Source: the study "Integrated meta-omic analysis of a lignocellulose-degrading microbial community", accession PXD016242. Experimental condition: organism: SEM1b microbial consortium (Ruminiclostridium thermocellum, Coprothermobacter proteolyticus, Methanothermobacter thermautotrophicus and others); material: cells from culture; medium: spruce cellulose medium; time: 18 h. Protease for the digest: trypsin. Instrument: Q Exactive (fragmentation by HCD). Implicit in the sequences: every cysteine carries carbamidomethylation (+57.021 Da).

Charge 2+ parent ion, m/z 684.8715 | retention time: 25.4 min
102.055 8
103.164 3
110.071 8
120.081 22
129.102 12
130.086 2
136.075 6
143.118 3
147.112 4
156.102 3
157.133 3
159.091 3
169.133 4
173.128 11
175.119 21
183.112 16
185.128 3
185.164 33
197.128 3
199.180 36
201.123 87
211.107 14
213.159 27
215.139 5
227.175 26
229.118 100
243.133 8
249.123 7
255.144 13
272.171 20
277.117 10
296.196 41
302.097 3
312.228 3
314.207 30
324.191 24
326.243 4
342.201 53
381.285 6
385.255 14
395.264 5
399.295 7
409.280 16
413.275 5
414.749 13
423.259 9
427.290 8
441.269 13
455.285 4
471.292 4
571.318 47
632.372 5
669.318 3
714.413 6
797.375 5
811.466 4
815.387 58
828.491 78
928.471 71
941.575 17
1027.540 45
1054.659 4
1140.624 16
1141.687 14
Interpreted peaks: 175.119 y1 | 272.171 y2 | 385.255 y3 | 571.318 y5 | 815.387 y7 | 928.471 y8 | 1027.540 y9 | 1140.624 y10 | 229.118 b2 | 342.201 b3 | 441.269 b4 | 255.144 y2-NH3 | 669.318 y6-NH3 | 797.375 y7-H2O | 211.107 b2-H2O | 324.191 b3-H2O | 423.259 b4-H2O | 102.055 a1 | 201.123 a2 | 314.207 a3 | 413.275 a4 | 185.164 internal VI-CO | 213.159 internal VI | 215.139 internal LE-CO | 243.133 internal LE | 302.097 internal EN[Deamidated]G | 312.228 internal VIV | 326.243 internal IVL | 455.285 internal IVLE
Possible peptides:
1. EVIVLEN[Deamidated]GELPR | secure
Mods: deamidation on N7 | Molecular formula: C60H101N15O21 | Calculated mass: 1367.7296 Da | Intensity explained: 64% | Protein: Phenylacetate--CoA ligase (Cthe_2792, A3DJ62) | Protein positions: 413-424